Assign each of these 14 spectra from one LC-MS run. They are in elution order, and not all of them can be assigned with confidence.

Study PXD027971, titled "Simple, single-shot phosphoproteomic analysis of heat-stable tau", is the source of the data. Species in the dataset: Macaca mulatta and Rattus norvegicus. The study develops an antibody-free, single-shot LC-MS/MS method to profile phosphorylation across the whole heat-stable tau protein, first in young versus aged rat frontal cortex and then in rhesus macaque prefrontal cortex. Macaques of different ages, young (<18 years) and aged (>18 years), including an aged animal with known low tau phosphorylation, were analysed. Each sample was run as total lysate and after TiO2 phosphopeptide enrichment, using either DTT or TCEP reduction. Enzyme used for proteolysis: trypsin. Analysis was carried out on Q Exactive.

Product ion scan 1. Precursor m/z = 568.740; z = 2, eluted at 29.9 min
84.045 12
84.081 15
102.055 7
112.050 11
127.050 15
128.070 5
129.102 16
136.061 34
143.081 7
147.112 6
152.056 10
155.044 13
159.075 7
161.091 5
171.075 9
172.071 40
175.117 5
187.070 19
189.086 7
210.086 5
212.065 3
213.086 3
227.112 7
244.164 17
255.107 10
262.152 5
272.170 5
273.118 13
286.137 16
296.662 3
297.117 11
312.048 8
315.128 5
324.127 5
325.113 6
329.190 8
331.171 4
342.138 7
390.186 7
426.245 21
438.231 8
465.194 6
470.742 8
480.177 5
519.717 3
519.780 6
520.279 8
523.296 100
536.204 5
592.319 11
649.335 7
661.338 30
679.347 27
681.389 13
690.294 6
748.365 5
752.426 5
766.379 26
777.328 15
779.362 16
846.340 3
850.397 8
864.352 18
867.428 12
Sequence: GNTSSS[Phospho]PPGPR
Assignment confidence: near certain, 99%
Organism: Rattus norvegicus
Assigned peaks: y5 523.30; b2 172.07; y7-H3PO4 679.35; y8-H3PO4 766.38; y4 426.25; y8 864.35; y7 777.33; b3 273.12; b2-NH3 155.04; y9-H3PO4 867.43; y6-H3PO4 592.32; b3-H2O 255.11; int(TS-H2O) 171.08; y3 329.19; b4-H2O 342.14; int(TS) 189.09; y6 690.29; y1 175.12; int(TS-CO) 161.09; y2 272.17; y5(2+) 262.15; y8-H2O 846.34; y6-H3PO4(2+) 296.66

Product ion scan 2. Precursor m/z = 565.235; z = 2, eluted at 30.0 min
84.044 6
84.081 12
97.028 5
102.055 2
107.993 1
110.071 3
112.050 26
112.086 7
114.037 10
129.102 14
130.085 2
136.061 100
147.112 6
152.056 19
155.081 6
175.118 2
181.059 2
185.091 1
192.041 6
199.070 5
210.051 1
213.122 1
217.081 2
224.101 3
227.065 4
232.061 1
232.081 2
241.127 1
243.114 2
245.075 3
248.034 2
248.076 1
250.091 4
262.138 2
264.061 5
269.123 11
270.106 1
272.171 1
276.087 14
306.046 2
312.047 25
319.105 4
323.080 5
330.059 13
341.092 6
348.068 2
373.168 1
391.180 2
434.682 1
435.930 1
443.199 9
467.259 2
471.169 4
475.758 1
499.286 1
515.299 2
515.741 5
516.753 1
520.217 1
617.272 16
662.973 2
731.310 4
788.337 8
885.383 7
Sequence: EDPGNPEEDK
Assignment confidence: near certain, 99%
Assigned peaks: y5 617.27; y1-H2O 129.10; immonium K-NH3 84.08; y8(2+) 443.20; y7 788.34; y8 885.38; immonium E-H2O 84.04; y1 147.11; b2-H2O 227.07; y6 731.31; b2 245.08; y1-NH3 130.09; y2 262.14; a1 102.06; a2 217.08; y3 391.18; y3-H2O 373.17; y4 520.22; y8-NH3(2+) 434.68

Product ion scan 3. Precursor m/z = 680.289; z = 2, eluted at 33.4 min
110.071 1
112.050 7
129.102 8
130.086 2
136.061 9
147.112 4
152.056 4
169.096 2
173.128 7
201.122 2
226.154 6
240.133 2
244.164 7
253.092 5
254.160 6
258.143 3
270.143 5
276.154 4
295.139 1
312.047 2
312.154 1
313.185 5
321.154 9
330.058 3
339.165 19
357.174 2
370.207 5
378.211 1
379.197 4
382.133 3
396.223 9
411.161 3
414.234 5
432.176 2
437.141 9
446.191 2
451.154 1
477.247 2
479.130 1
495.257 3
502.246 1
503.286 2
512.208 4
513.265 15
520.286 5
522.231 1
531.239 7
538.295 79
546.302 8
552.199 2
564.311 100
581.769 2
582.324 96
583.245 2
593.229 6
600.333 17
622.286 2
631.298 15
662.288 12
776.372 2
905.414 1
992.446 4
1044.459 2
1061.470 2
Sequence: SLS[Phospho]SEENKEEK
Assignment confidence: very likely, 85%
Lower-ranked matches: something unlisted (long shot, 15%)
Organism: Rattus norvegicus
Assigned peaks: p-H3PO4(2+) 631.30; b4-H2O 437.14; y1-H2O 129.10; a2 173.13; y9-H3PO4(2+) 531.24; b3-H3PO4 270.14; y1 147.11; y2 276.15; y8 992.45; y2-H2O 258.14; b2 201.12; y1-NH3 130.09; y6 776.37; b4-H3PO4 357.17; y9-H3PO4 1061.47; y7 905.41

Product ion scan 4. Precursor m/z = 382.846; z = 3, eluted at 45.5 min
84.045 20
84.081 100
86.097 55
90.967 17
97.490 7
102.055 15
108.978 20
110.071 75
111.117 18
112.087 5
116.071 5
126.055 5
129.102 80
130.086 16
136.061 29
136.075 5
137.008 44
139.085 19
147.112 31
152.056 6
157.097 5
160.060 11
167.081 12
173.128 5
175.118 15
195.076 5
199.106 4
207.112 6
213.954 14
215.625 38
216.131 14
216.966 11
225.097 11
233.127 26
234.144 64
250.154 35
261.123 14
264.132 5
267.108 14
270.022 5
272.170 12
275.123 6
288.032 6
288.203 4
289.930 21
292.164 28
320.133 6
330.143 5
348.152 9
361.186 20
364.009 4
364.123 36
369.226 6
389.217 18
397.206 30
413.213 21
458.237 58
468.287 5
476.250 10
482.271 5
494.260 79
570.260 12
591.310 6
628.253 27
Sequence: KYS[Phospho]PPPYSK
Assignment confidence: near certain, 99%
Assigned peaks: immonium K-NH3 84.08; y1-H2O 129.10; y4 494.26; y2 234.14; b4-H3PO4 458.24; y1 147.11; y3 397.21; b2 292.16; b3-H3PO4 361.19; y1-NH3 130.09; y2-H2O 216.13; y4-H2O 476.25; int(PYS) 348.15; y5 591.31; int(PYS-H2O) 330.14; immonium Y 136.08; y3(2+) 199.11

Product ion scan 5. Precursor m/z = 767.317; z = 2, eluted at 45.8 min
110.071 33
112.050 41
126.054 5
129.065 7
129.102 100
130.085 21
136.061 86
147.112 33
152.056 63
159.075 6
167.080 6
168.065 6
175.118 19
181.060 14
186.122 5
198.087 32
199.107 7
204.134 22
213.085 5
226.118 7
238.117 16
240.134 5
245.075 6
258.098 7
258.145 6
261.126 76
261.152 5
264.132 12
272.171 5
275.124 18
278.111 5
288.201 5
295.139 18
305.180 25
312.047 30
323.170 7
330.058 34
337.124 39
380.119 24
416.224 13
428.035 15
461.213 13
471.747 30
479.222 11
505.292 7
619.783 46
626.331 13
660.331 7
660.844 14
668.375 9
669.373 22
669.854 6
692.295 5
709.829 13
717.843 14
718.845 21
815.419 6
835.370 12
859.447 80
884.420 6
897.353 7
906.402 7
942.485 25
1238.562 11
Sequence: S[Phospho]QPTT[Phospho]PQETVTGK
Assignment confidence: near certain, 99%
Assigned peaks: y1-H2O 129.10; y8 859.45; y11(2+) 619.78; y1 147.11; b2-H3PO4 198.09; y9-H3PO4(2+) 471.75; y3 305.18; y9-H3PO4 942.49; int(PTT[Phospho]) 380.12; y2 204.13; y1-NH3 130.09; b3-H3PO4 295.14; y11 1238.56; y5 505.29; int(VTG) 258.15; int(VTG-H2O) 240.13; y2-H2O 186.12

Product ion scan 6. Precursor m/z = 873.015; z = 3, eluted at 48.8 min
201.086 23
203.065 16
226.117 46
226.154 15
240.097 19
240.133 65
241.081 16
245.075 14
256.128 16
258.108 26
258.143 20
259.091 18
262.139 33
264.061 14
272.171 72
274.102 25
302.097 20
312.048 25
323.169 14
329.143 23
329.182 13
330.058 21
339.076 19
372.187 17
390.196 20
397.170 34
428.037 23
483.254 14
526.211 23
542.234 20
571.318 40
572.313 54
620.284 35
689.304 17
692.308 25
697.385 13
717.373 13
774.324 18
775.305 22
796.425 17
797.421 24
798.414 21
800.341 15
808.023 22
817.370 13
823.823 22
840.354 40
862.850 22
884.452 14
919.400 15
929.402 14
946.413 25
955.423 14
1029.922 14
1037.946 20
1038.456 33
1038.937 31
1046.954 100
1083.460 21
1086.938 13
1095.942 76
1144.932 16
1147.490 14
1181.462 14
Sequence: AEKPSALNS[Phospho]EEEAHEQS[Phospho]TEQDK
Assignment confidence: very likely, 85%
Lower-ranked matches: something unlisted (long shot, 15%)
Organism: Rattus norvegicus
Assigned peaks: y19-H3PO4(2+) 1095.94; p-H3PO4(3+) 840.35; y5 620.28; y2 262.14; y8-H3PO4 946.41; b2 201.09; y9-H3PO4 1083.46; y9-H3PO4(2+) 542.23; y3 390.20; y6-H3PO4 689.30; y3-H2O 372.19; int(PSA) 256.13; y19(2+) 1144.93; int(PSALN) 483.25; y9 1181.46; b3 329.18; y7-H3PO4 817.37; b7 697.39

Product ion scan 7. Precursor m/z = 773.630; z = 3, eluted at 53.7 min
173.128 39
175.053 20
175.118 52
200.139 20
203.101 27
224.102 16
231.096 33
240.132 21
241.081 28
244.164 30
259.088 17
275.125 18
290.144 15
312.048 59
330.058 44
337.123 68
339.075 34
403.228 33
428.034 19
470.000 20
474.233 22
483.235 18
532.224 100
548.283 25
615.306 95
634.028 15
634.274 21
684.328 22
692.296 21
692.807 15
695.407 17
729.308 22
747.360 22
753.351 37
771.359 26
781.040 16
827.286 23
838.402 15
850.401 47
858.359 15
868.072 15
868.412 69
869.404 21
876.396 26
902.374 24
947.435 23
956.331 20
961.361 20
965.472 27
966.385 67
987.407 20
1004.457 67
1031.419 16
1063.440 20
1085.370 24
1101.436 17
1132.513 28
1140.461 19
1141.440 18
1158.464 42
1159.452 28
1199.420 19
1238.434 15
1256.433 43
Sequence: TEARS[Phospho]SDEENGPPSS[Phospho]PDLDR
Assignment confidence: toss-up, 55%
Lower-ranked matches: TEARSS[Phospho]DEENGPPSS[Phospho]PDLDR (toss-up, 40%); T[Phospho]EARSSDEENGPPSS[Phospho]PDLDR (long shot, 5%)
Localization is not certain.
Assigned peaks (best match): y9(2+) 532.22; y5 615.31; y8-H3PO4 868.41; y8 966.39; y1 175.12; b11 1256.43; b11-H3PO4 1158.46; b2 231.10; y3 403.23; int(EE-H2O) 241.08; a2 203.10; y9-H3PO4 965.47; y7-H3PO4 771.36; b9 1085.37; b7 827.29; b7-H3PO4 729.31; y6-H3PO4 684.33; y9 1063.44; b9-H3PO4 987.41; b8 956.33; b10 1199.42; y9-H3PO4(2+) 483.24; b10-H3PO4 1101.44; int(EE) 259.09; b11-H2O 1238.43; b8-H3PO4 858.36; y2 290.14

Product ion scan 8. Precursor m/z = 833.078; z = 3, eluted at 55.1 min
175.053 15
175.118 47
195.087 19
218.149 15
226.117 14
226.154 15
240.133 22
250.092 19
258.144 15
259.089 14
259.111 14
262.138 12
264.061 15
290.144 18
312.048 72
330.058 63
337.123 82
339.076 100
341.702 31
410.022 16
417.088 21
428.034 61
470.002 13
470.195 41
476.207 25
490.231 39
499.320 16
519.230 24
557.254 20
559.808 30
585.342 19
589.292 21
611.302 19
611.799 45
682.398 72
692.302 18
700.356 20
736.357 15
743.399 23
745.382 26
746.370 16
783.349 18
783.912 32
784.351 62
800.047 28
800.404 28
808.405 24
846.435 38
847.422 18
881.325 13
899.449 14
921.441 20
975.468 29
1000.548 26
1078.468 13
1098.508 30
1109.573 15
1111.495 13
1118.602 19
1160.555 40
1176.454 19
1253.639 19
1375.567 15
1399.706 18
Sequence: KSLAVSSAQQPDS[Phospho]PGGPQPPGQKR
Assignment confidence: very likely, 90%
Organism: Rattus norvegicus
Assigned peaks: y6 682.40; y1 175.12; y6(2+) 341.70; y11(2+) 559.81; p-H3PO4(3+) 800.40; b10 1000.55; y14-H3PO4(2+) 700.36; y5 585.34; y11 1118.60; y13-NH3(2+) 692.30; y14-H3PO4 1399.71; b5 499.32

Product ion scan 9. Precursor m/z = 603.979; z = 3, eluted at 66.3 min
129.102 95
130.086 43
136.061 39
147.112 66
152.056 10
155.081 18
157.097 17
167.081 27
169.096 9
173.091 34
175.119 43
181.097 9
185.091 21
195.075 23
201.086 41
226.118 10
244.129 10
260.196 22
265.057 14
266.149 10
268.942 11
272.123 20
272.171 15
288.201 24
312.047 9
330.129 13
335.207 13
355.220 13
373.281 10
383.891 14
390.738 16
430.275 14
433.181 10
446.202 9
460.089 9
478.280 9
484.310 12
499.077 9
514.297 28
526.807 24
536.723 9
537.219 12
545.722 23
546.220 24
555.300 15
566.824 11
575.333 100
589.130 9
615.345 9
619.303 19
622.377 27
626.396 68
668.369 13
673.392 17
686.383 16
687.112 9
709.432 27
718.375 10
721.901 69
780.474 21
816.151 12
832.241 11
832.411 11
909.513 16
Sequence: EAPS[Phospho]PVPPPHVPPRPR
Assignment confidence: near certain, 99%
Organism: Rattus norvegicus
Assigned peaks: y10(2+) 575.33; y1 175.12; b2 201.09; a2 173.09; y5 622.38; y9(2+) 526.81; y12(2+) 673.39; y2 272.17; y10-NH3(2+) 566.82; y8(2+) 478.28

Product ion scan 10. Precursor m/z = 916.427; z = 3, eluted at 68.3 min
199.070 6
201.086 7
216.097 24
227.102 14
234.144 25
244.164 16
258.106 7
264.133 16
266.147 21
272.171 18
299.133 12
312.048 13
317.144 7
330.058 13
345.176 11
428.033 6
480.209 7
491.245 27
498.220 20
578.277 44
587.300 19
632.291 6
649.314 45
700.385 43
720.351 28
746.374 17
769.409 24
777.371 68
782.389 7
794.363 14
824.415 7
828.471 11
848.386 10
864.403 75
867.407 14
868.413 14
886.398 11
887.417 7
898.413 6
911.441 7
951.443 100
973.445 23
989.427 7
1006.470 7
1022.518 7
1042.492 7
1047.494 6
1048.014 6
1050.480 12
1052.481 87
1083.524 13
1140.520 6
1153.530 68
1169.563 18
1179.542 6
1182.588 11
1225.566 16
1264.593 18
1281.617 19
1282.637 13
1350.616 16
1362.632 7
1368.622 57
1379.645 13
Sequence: IKESEIS[Phospho]PTNTVSQTTSSGAASGAESK
Assignment confidence: very likely, 95%
Organism: Rattus norvegicus
Assigned peaks: y11 951.44; y12 1052.48; y10 864.40; y13 1153.53; y9 777.37; y15 1368.62; y7 649.31; y6 578.28; b6 700.39; y8 720.35; y5 491.25; y2 234.14; int(TN) 216.10; b7-H3PO4 769.41; b5 587.30; y15-H2O 1350.62; b12 1379.65; int(TNT-H2O) 299.13; b11-H3PO4 1182.59; y3-H2O 345.18; b15(2+) 848.39; int(AE) 201.09; int(GAE) 258.11; int(TNT) 317.14; y7-NH3 632.29

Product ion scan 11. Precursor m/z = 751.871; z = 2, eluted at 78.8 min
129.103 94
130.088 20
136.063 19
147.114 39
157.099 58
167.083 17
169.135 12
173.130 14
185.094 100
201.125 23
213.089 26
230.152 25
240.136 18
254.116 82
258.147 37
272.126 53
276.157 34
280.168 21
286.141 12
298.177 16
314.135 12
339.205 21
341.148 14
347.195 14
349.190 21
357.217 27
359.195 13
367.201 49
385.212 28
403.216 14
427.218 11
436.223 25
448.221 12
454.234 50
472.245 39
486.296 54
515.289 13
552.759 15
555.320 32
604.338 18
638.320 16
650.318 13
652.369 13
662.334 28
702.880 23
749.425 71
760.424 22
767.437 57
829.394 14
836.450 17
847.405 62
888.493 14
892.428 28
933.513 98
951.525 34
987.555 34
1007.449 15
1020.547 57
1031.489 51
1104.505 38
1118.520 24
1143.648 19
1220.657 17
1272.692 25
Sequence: SPTIPSES[Phospho]KHALR
Assignment confidence: long shot, 30%
Lower-ranked matches: SPTIPS[Phospho]ESKHALR (long shot, 15%); something unlisted (toss-up, 55%)
Localization is not certain.
Assigned peaks (best match): b2 185.09; a2 157.10; y9 1104.51; a3 258.15; p-H3PO4(2+) 702.88; b2-H2O 167.08; y11-H3PO4 1220.66; b9 1007.45; y9(2+) 552.76; b3 286.14

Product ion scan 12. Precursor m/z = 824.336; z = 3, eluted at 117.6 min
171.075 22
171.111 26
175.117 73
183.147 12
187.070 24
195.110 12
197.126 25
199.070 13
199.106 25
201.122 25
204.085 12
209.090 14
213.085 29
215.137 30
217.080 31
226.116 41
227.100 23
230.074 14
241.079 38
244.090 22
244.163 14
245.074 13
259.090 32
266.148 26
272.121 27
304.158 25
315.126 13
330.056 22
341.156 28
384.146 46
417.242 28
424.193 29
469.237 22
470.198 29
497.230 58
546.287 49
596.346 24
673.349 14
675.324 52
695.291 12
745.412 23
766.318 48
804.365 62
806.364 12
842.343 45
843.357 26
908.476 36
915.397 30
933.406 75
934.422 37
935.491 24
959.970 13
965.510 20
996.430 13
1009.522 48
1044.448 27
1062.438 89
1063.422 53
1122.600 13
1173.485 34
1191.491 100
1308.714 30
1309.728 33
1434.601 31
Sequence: ADQS[Phospho]ISEEPGWEEEEEELER
Assignment confidence: likely, 75%
Lower-ranked matches: ADQSIS[Phospho]EEPGWEEEEEELER (long shot, 15%)
Localization is not certain.
Organism: Rattus norvegicus
Assigned peaks (best match): y9 1191.49; y8 1062.44; y7 933.41; y1 175.12; y6 804.37; b5-H3PO4 497.23; y5 675.32; y4 546.29; y12(2+) 766.32; b4-H3PO4 384.15; b8-H3PO4 842.34; int(EE-H2O) 241.08; y9-H2O 1173.49; int(EE) 259.09; y11 1434.60; int(SE) 217.08; y7-H2O 915.40; int(EPGW) 470.20; int(PGW) 341.16; y3 417.24; y8-H2O 1044.45; y2 304.16; int(IS) 201.12; int(EP-CO) 199.11; b2 187.07; int(EP) 227.10; int(DQ) 244.09; int(EP-H2O) 209.09; int(SE-H2O) 199.07; b3 315.13

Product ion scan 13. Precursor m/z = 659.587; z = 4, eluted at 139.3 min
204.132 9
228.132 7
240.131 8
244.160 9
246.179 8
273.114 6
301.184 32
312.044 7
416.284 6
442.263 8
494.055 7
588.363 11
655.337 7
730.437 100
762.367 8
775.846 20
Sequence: TKEQAS[Phospho]HLGGAVFSGAGNIAAATGLVK
Assignment confidence: long shot, 30%
Lower-ranked matches: TKEQASHLGGAVFS[Phospho]GAGNIAAATGLVK (long shot, 15%); T[Phospho]KEQASHLGGAVFSGAGNIAAATGLVK (long shot, 10%); something unlisted (toss-up, 45%)
Localization is not certain.
Assigned peaks (best match): y8 730.44; b15(2+) 775.85; y6 588.36; b16-H3PO4(2+) 762.37; y2 246.18; int(NI) 228.13; y4 416.28

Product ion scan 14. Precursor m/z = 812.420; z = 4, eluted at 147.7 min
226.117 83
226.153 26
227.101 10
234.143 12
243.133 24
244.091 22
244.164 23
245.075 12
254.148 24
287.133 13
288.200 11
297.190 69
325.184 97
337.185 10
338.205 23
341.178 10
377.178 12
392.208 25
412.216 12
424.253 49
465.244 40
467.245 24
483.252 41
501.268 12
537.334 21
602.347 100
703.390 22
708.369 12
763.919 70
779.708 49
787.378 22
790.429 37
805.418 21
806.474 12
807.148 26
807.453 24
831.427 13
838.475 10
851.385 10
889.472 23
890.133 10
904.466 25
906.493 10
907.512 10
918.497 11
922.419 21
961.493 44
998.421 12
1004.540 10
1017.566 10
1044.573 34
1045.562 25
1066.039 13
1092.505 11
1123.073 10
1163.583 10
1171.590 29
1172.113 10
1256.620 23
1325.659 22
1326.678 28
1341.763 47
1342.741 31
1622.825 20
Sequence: ASAGPVPGAVVIAEGLHPSLPS[Phospho]PTGNSTPLGTSK
Assignment confidence: likely, 65%
Lower-ranked matches: ASAGPVPGAVVIAEGLHPS[Phospho]LPSPTGNSTPLGTSK (long shot, 15%); ASAGPVPGAVVIAEGLHPSLPSPT[Phospho]GNSTPLGTSK (long shot, 10%)
Localization is not certain.
Organism: Rattus norvegicus
Assigned peaks (best match): y6 602.35; int(AGPV) 325.18; int(AGP) 226.12; b17(2+) 763.92; int(PGAVV) 424.25; y10 961.49; b6 483.25; b6-H2O 465.24; y8 790.43; y24-H3PO4(2+) 1171.59; y9 904.47; y4 392.21; int(GPV) 254.15; y7 703.39; y14-H3PO4 1325.66; int(PGAVVI) 537.33; y17-H3PO4 1622.83; b4 287.13; y2 234.14; b9 708.37; b25(2+) 1172.11; b11 906.49; b25-H3PO4(2+) 1123.07